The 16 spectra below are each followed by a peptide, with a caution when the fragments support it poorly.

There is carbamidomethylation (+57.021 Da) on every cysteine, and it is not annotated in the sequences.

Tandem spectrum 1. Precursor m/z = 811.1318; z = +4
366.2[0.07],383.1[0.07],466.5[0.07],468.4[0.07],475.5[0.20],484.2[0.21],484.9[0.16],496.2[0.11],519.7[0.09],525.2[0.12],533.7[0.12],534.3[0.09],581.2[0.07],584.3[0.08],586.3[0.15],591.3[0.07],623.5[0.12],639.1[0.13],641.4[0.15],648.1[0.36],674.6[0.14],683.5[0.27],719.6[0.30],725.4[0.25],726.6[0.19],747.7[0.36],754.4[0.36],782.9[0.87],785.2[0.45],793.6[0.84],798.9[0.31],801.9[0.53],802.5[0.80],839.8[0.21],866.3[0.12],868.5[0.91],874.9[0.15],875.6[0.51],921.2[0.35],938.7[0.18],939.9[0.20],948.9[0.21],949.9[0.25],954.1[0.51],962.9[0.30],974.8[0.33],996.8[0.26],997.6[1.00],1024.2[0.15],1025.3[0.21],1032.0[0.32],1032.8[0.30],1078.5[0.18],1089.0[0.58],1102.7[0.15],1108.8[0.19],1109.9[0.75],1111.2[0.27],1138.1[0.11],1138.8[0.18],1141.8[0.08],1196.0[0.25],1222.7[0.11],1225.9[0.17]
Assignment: DHMVTMHDVLDAQWLYDNHK(+4.03)DESYLR(+6.02) (90%)
Mods: a SILAC label on K20 and a heavy SILAC label on R26; Formula: C135[13C]6H203[2H]4N39O45S2; Bond coverage: 10 of 25; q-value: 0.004
Peak annotations:
747.7 b13++
648.1 b11++
974.8 y15++
1032.0 y16++
683.5 b12++
725.4 y11++
1196.0 y19++
484.2 b8++
586.3 y9++
874.9 y13++
533.7 b9++
1138.1 y18++
584.3 b5
366.2 b3-H2O

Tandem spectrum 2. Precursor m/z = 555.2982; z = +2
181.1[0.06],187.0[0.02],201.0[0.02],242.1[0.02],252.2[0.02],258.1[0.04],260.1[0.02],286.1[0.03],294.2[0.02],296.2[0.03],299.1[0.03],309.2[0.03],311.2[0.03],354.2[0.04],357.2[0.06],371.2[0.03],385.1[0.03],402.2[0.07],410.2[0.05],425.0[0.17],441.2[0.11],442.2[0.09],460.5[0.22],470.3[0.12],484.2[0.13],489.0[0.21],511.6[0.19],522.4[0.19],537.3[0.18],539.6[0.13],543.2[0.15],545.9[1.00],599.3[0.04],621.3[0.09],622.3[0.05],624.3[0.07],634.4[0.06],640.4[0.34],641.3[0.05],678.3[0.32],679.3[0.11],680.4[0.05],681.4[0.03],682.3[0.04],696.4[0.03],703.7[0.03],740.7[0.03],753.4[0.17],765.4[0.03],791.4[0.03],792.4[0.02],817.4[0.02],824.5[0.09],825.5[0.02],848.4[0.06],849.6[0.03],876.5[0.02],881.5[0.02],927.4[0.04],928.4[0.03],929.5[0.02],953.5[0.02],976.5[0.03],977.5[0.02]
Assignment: VGEAIETTQR(+6.02) (99%)
Mods: a heavy SILAC label on R10; Formula: C39[13C]6H78N14O18; Bond coverage: 8 of 9; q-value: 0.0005
Peak annotations:
545.9 p-H2O++
640.4 y5
753.4 y6
470.3 b5
824.5 y7
357.2 b4
181.1 y1
410.2 y3
641.3 y5 M+1
599.3 b6
682.3 b7-H2O
309.2 y2
286.1 b3
929.5 b9
825.5 y7 M+1
953.5 y8

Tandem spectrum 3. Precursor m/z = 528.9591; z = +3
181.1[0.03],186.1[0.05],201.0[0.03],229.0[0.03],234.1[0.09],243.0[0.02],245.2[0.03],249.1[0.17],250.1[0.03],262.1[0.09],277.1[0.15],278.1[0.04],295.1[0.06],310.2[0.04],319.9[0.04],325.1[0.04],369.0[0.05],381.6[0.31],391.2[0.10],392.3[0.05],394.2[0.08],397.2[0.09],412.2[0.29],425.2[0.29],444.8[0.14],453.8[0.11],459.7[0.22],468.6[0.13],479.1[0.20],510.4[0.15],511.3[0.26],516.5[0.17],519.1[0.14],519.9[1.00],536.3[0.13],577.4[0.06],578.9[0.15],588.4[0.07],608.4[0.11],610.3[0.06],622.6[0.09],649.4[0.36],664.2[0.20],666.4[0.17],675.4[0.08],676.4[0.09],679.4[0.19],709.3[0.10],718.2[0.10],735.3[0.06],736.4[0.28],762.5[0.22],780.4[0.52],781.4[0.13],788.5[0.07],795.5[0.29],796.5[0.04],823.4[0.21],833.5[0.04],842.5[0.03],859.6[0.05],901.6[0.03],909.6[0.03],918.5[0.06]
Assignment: R(+6.02)EPFLLSGGDDGALK(+4.03) (99%)
Mods: a heavy SILAC label on R1 and a SILAC label on K15; Formula: C63[13C]6H107[2H]4N19O23; Bond coverage: 6 of 14; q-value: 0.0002
Peak annotations:
649.4 b5
381.6 b6++
425.2 b7++
412.2 y9++
736.4 y8
762.5 b6
823.4 y9
679.4 y7
516.5 y11-H2O++
444.8 b8-H2O++
536.3 b4
453.8 b8++
718.2 b14++
588.4 b11-H2O++
918.5 y10-H2O

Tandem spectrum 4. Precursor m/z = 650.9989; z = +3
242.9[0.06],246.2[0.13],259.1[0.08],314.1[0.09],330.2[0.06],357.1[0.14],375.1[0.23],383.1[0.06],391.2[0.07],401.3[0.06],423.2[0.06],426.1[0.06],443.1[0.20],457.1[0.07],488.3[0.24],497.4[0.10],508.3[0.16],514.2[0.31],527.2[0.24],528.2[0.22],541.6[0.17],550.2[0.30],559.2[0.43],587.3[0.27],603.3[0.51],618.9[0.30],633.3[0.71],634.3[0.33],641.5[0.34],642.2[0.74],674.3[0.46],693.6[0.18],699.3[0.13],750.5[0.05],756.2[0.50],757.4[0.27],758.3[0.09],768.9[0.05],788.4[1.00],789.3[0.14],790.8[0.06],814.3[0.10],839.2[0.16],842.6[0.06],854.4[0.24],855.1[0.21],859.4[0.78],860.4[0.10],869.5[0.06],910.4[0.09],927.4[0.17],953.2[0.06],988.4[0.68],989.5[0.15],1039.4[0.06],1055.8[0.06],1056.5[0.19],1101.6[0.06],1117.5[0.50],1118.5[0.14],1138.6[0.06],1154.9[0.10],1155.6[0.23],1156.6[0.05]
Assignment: not identified

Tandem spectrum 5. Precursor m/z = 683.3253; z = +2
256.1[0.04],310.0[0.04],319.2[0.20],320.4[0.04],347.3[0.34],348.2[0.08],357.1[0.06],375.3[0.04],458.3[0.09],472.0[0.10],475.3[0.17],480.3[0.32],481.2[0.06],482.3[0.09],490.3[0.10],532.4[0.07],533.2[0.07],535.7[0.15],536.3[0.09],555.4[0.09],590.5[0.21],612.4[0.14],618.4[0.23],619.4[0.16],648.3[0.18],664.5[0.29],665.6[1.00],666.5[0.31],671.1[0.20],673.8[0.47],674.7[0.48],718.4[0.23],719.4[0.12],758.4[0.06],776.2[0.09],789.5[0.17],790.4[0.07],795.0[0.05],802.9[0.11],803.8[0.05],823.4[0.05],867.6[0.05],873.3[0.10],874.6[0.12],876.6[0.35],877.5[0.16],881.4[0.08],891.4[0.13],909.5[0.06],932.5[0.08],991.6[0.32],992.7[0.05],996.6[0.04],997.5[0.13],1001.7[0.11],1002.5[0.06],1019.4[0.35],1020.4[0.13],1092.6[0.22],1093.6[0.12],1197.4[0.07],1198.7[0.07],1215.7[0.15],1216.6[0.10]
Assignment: GSETDSAQDQPVK(+4.03) (99%)
Mods: a SILAC label on K13; Formula: C54H84[2H]4N16O25; Bond coverage: 9 of 12; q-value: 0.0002
Peak annotations:
674.7 p-H2O++
876.6 y8
1019.4 b10
347.3 y3
991.6 y9
718.4 y6
1092.6 y10
590.5 y5
648.3 b7
475.3 y4
789.5 y7
877.5 y8 M+1
1215.7 b12
1020.4 b10 M+1
891.4 b9
719.4 y6 M+1
1093.6 y10 M+1
490.3 b5
1216.6 b12 M+1
873.3 b9-H2O
458.3 y4-NH3
776.2 b8
1197.4 b12-H2O
790.4 y7 M+1
758.4 b8-H2O
357.1 b4-H2O
992.7 y9 M+1
256.1 b3-H2O
375.3 b4

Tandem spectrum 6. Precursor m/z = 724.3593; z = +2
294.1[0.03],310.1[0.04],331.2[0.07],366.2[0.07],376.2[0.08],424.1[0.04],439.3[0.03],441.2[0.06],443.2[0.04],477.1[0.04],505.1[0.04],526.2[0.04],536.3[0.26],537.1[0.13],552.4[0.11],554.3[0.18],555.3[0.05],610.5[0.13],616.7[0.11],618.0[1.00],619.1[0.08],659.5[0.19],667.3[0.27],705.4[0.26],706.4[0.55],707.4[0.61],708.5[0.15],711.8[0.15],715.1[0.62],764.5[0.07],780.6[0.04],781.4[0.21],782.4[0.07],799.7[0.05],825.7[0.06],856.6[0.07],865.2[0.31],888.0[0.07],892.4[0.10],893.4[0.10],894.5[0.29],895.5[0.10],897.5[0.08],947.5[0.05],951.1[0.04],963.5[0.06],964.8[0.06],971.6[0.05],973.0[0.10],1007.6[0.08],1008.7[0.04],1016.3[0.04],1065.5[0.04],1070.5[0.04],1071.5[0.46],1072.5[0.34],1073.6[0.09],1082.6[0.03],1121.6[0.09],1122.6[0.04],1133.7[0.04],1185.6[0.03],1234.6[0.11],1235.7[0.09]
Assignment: DPNNLLNDWSQK(+4.03) (99%)
Mods: a SILAC label on K12; Formula: C62H90[2H]4N18O22; Bond coverage: 6 of 11; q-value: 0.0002
Peak annotations:
715.1 p-H2O++
894.5 y7
667.3 y5 or b6
536.3 b5-H2O
781.4 y6 or b7
554.3 b5
552.4 y4
895.5 y7 M+1
1121.6 y9
1235.7 y10
1007.6 y8
366.2 y3
441.2 b4
555.3 b5 M+1
424.1 b4-NH3
1008.7 y8 M+1
1065.5 b9-NH3
310.1 b3-NH3
1122.6 y9 M+1
1082.6 b9

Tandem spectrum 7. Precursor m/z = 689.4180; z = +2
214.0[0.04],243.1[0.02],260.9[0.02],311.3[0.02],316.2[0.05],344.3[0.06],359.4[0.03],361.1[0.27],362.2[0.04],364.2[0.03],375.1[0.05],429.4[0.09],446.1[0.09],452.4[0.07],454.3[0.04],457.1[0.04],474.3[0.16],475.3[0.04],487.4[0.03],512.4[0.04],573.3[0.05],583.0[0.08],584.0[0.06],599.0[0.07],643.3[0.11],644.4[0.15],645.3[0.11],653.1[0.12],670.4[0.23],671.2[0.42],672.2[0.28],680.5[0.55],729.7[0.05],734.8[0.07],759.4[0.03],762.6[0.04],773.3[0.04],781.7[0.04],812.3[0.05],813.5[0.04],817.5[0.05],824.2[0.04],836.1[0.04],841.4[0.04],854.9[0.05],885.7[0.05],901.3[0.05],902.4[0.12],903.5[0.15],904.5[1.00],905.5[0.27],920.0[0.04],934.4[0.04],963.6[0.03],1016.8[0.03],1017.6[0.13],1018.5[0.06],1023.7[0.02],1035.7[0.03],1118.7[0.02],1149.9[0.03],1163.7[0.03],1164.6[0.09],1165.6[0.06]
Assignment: VNFLPEIITLSK(+4.03) (60%)
Peak annotations:
904.5 y8
680.5 p-H2O++
905.5 y8 M+1
361.1 b3
474.3 b4
1017.6 y9
1164.6 y10
446.1 a4
452.4 y4
1165.6 y10 M+1
1018.5 y9 M+1
214.0 b2
457.1 b4-NH3
475.3 b4 M+1
362.2 b3 M+1

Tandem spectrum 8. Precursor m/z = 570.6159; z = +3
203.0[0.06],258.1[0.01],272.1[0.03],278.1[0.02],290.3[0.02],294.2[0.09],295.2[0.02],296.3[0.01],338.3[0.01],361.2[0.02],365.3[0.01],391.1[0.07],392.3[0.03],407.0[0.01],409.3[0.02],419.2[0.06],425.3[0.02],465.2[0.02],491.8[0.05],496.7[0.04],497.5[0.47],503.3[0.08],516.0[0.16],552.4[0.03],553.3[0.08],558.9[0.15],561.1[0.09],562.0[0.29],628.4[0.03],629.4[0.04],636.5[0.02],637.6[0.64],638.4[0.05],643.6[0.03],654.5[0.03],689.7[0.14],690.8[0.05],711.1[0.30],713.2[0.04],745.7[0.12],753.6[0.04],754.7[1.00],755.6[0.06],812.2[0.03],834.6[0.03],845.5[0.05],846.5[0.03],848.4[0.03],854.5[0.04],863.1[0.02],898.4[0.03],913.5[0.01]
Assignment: SDSFENPVLQQHFR(+6.02) (99%)
Mods: a heavy SILAC label on R14; Formula: C69[13C]6H110N22O24; Bond coverage: 7 of 13; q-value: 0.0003
Peak annotations:
754.7 y12++
637.6 y10++
497.5 y12-H2O+++
711.1 y11++
516.0 y8++
745.7 y12-H2O++
503.3 y12+++
419.2 b4-H2O
203.0 b2
812.2 y13++
272.1 b3-H2O
834.6 y6
465.2 y3

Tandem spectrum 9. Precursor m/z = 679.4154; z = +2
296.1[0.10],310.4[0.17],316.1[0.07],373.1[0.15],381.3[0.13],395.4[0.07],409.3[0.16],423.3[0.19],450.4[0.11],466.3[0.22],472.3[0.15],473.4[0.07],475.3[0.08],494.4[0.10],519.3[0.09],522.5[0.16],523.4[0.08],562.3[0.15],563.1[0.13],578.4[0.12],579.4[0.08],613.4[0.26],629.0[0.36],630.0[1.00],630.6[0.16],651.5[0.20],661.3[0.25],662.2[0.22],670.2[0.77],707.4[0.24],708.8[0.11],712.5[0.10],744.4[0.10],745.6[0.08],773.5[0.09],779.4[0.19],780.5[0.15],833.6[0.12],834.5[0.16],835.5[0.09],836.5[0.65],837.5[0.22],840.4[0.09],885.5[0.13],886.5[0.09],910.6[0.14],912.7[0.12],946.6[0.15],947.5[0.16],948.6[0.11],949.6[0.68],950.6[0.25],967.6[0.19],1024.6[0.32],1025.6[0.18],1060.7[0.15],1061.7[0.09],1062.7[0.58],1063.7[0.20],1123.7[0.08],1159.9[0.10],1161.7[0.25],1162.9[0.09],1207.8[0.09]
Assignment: VPVLLEEQSIVK(+4.03) (99%)
Mods: a SILAC label on K12; Formula: C62H104[2H]4N14O19; Bond coverage: 9 of 11; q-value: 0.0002
Peak annotations:
630.0 y11++
670.2 p-H2O++
949.6 y8
836.5 y7
1062.7 y9
1161.7 y10
950.6 y8 M+1
707.4 y6
837.5 y7 M+1
651.5 b6
1063.7 y9 M+1
967.6 a9
409.3 b4
522.5 b5
381.3 a4
578.4 y5
450.4 y4
494.4 a5
296.1 b3
1162.9 y10 M+1
1207.8 b11
475.3 y8++

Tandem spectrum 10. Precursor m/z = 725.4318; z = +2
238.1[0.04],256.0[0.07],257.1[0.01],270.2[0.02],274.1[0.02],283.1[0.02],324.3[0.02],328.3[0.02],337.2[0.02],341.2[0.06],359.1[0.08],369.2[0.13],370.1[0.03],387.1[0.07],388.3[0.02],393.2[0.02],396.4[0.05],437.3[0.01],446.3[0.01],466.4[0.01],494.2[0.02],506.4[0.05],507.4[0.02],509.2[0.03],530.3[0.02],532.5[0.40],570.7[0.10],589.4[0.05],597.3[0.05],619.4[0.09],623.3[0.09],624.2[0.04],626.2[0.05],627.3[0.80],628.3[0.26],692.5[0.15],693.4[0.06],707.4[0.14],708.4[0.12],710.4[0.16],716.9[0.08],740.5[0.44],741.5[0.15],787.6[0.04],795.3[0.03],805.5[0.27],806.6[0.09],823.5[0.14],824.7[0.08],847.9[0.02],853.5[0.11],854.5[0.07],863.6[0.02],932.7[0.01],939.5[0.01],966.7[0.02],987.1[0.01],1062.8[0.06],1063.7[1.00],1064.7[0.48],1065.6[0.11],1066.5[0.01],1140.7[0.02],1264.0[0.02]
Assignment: VSSLPLLLPYWR(+6.02) (99%)
Mods: a heavy SILAC label on R12; Formula: C65[13C]6H110N16O16; Bond coverage: 6 of 11; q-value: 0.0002
Peak annotations:
1063.7 y8
627.3 y4
1064.7 y8 M+1
740.5 y5
532.5 y8++
805.5 b8-H2O
628.3 y4 M+1
710.4 b7
692.5 b7-H2O
741.5 y5 M+1
823.5 b8
369.2 b4-H2O
853.5 y6
623.3 y10-H2O++
806.6 b8-H2O M+1
359.1 a4
824.7 b8 M+1
387.1 b4
256.0 b3-H2O
854.5 y6 M+1
597.3 b6
370.1 b4-H2O M+1
274.1 b3
530.3 y3
388.3 b4 M+1

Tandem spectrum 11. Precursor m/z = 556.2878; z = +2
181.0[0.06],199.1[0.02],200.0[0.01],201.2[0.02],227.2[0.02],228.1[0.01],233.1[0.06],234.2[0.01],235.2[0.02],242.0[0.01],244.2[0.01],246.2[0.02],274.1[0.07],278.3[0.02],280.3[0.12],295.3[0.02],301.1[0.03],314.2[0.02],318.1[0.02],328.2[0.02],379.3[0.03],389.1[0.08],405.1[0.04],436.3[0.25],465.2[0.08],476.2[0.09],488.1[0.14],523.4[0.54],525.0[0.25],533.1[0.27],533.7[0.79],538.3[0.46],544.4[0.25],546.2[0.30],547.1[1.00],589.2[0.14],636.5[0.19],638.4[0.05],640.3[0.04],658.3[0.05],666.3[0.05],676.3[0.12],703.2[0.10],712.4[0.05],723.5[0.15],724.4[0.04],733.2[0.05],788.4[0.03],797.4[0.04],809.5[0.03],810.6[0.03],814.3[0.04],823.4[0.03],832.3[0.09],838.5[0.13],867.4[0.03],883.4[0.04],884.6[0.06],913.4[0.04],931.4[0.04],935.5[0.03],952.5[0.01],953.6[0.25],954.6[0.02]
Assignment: SADDSLSGVVR(+6.02) (99%)
Mods: a heavy SILAC label on R11; Formula: C38[13C]6H76N14O19; Bond coverage: 9 of 10; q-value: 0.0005
Peak annotations:
547.1 p-H2O++
523.4 y5
436.3 y4
953.6 y9
636.5 y6
723.5 y7
589.2 b6
838.5 y8
280.3 y2
676.3 b7
476.2 b5
832.3 b9
389.1 b4
274.1 b3
181.0 y1
658.3 b7-H2O
733.2 b8
724.4 y7 M+1
913.4 b10-H2O
931.4 b10
814.3 b9-H2O
379.3 y3
935.5 y9-H2O
954.6 y9 M+1

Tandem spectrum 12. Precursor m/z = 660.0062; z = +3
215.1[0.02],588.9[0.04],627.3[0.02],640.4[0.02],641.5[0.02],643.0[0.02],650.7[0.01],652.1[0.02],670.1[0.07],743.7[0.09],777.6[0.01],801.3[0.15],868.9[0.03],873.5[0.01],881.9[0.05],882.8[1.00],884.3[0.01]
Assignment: TLYDFPGNDAEDLPFK(+4.03)K(+4.03) (90%)
Mods: a SILAC label on K16 and a SILAC label on K17; Formula: C91H124[2H]8N20O29; Bond coverage: 3 of 16; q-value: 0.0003
Peak annotations:
882.8 y15++
801.3 y14++
743.7 y13++
588.9 y15+++
215.1 b2

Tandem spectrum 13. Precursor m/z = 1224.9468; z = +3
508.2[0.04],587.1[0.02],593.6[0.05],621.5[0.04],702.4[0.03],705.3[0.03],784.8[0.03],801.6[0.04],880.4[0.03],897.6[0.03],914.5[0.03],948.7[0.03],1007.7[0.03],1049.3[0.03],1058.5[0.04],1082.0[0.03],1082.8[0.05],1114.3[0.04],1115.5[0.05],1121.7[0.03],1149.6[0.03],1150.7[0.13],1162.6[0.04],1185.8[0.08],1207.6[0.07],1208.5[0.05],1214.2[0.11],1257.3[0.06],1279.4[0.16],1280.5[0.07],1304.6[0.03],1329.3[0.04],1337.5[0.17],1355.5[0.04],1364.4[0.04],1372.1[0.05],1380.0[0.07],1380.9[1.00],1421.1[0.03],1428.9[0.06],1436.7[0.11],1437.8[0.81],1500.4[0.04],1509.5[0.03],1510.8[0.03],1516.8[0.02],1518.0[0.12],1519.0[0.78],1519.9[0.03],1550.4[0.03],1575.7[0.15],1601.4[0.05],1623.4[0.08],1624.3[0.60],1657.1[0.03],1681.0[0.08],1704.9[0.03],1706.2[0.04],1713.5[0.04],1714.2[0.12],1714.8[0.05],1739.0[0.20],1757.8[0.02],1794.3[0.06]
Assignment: VVDNPIYLSDMGAALTGAESHELQDVLEETNIPK(+4.03) (90%)
Mods: a SILAC label on K34; Formula: C159H250[2H]4N40O57S; Bond coverage: 10 of 33; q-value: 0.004
Peak annotations:
1739.0 y15-NH3
1279.4 y24++
1518.0 y28++
1436.7 y27++
1623.4 y30++
1114.3 y20++
1713.5 b32++
508.2 b5-NH3
1304.6 b12
705.3 y6
1149.6 y21++
914.5 b8

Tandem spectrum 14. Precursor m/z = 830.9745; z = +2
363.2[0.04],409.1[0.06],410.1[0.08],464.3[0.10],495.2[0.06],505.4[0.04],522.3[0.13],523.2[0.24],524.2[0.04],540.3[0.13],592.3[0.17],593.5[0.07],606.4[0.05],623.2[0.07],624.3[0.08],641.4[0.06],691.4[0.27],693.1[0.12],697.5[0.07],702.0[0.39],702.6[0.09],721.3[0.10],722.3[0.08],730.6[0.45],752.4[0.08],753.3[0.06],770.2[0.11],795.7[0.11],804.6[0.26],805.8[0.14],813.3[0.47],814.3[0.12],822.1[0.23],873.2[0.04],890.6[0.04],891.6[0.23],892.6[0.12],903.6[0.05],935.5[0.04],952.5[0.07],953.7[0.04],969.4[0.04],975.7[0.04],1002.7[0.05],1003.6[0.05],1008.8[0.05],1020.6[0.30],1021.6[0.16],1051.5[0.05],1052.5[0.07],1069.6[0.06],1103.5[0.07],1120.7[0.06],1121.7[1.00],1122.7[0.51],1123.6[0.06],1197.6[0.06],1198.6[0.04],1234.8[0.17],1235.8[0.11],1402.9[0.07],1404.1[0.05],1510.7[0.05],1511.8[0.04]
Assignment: NSGPALTESLVQTLVK(+4.03) (99%)
Mods: a SILAC label on K16; Formula: C72H121[2H]4N19O25; Bond coverage: 12 of 15; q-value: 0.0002
Peak annotations:
1121.7 y10
1122.7 y10 M+1
730.6 y14++
702.0 y13++
1020.6 y9
691.4 y6
804.6 y7
523.2 b6-NH3
822.1 p-H2O++
891.6 y8
1234.8 y11
592.3 y5
1021.6 y9 M+1
540.3 b6
522.3 b6-H2O
693.1 y13-H2O++
892.6 y8 M+1
1235.8 y11 M+1
770.2 b8
464.3 y4
410.1 b5-NH3
752.4 b8-H2O
624.3 b7-NH3
1052.5 b11-NH3
1402.9 y13
952.5 b10-H2O
623.2 b7-H2O
593.5 y5 M+1
1197.6 b12
641.4 b7
409.1 b5-H2O
1069.6 b11
1002.7 y9-H2O
1510.7 b15
1051.5 b11-H2O
1404.1 y13 M+1
1198.6 b12 M+1
524.2 b6-NH3 M+1
953.7 b10-H2O M+1
363.2 y3
1511.8 b15 M+1

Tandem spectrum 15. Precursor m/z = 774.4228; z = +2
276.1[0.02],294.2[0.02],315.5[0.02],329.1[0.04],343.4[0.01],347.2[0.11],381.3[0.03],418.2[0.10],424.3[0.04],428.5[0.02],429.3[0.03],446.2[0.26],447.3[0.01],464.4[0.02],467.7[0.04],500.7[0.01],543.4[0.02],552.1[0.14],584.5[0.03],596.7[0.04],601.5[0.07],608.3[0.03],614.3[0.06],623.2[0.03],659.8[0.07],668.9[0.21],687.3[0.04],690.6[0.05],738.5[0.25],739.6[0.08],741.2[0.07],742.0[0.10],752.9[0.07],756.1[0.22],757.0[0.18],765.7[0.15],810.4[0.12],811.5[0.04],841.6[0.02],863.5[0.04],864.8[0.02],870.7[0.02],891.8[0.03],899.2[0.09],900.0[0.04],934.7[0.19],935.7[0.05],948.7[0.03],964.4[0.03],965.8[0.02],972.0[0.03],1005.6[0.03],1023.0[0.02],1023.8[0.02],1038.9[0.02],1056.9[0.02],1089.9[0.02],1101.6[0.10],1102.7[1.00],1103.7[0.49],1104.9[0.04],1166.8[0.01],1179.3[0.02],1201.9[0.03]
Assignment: MSQVPAPVPLM(+15.99)SLR(+6.02) (99%)
Mods: oxidation on M11 and a heavy SILAC label on R14; Formula: C61[13C]6H116N18O19S2; Bond coverage: 6 of 13; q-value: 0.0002
Peak annotations:
1102.7 y10
1103.7 y10 M+1
446.2 b4
738.5 y6
934.7 y8
765.7 p-H2O++
552.1 y10++
810.4 b8
347.2 b3
418.2 a4
739.6 y6 M+1
601.5 y11++
614.3 b6
935.7 y8 M+1
811.5 b8 M+1
329.1 b3-H2O
1005.6 y9
1201.9 y11
429.3 b4-NH3
381.3 y3
447.3 b4 M+1

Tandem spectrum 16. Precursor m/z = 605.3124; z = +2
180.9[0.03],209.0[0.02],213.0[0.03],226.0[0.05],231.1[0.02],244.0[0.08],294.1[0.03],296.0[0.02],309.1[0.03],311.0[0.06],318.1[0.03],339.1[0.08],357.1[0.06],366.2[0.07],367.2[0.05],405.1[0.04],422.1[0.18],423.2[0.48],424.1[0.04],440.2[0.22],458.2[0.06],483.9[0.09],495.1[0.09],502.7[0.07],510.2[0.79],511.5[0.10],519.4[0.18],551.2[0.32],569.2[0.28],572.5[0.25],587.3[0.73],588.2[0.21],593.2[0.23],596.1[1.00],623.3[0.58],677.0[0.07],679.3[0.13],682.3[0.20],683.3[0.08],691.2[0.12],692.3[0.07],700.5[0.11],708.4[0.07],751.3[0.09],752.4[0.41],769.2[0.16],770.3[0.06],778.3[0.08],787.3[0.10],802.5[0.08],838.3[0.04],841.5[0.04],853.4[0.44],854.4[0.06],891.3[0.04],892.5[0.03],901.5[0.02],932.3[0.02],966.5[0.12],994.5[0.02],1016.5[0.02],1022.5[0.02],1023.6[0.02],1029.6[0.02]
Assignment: ENLTELSGGQR(+6.02) (99%)
Mods: a heavy SILAC label on R11; Formula: C42[13C]6H82N16O20; Bond coverage: 9 of 10; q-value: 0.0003
Peak annotations:
596.1 p-H2O++
510.2 y5
587.3 b5
623.3 y6
423.2 y4
853.4 y8
752.4 y7
569.2 b5-H2O
440.2 b4-H2O
588.2 b5 M+1
682.3 b6-H2O
769.2 b7-H2O
966.5 y9
787.3 b7
483.9 y9++
244.0 b2
339.1 b3-H2O
366.2 y3
357.1 b3
458.2 b4
854.4 y8 M+1
226.0 b2-H2O
424.1 y4 M+1
309.1 y2
901.5 b9
1029.6 b10

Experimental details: Origin (species): Homo sapiens. Enzyme: trypsin. Mass spectrometer used: LTQ Orbitrap Elite. Fragment masses are of low resolution, good to about 0.5 m/z.